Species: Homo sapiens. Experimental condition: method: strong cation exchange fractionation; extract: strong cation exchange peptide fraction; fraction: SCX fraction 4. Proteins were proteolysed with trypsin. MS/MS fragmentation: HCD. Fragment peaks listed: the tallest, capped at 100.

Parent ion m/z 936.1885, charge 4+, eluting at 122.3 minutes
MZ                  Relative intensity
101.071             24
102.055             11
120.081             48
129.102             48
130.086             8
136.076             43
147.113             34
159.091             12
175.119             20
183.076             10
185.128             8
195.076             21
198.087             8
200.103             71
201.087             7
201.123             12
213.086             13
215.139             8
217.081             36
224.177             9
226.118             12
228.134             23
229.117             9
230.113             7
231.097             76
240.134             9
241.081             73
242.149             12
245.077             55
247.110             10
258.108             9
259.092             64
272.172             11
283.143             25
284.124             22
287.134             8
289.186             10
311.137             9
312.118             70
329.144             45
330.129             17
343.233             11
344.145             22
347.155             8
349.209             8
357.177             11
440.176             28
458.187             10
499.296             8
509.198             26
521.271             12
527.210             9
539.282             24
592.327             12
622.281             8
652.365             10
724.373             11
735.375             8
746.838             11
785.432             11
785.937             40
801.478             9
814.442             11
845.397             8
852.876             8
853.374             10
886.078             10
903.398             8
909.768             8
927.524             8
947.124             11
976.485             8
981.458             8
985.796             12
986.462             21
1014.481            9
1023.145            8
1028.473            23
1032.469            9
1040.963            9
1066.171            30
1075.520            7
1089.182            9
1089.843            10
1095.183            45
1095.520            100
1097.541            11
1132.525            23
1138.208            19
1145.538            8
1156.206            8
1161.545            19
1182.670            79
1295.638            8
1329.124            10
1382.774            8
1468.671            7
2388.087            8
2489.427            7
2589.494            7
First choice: EEAQSLEDLAGFKELFQTPDHTEESTTDDKTTK isolated at M+1 0.90
Mods: none
Molecular formula: C159H246N40O64
Cleavages seen: 13 of 32
Protein: Proliferation marker protein Ki-67 (MKI67, P46013)
Residues: 2068-2100
Protein's organism: Homo sapiens
Neutral mass: 3740.725 Da (M+1 peak)
Peaks accounted for: immonium Q 101.071, a(1) 102.055, immonium F 120.081, y(1)-H2O 129.102, y(1)-NH3 130.086, y(1) 147.113, a(2) 231.097, b(2)-H2O 241.081, internal-LAG 242.149, b(2) 259.092, internal-AQS 287.134, b(3)-H2O 312.118, internal-EAQ 329.144, b(3) 330.129, y(3) 349.209, internal-DLAG 357.177, b(4)-H2O 440.176, b(4) 458.187, b(5)-H2O 527.210, y(5) 592.327, y(13)++ 746.838, y(15)++ 852.876, y(15)++ iso1 853.374, y(16)++ 903.398, y(25)+++ 947.124, y(27)+++ 1028.473, y(18)++ 1040.963, y(28)+++ 1066.171, y(29)+++ 1095.183, y(29)+++ iso1 1095.520, y(31)+++ 1161.545, y(26)-H2O++ 1468.671
Likely interfering peptide: SVSTLSLPESQALLTPVK/2 at m/z 935.53, with y(3) 343.233, b(8) 785.432, y(11) 1182.670, y(13) 1382.774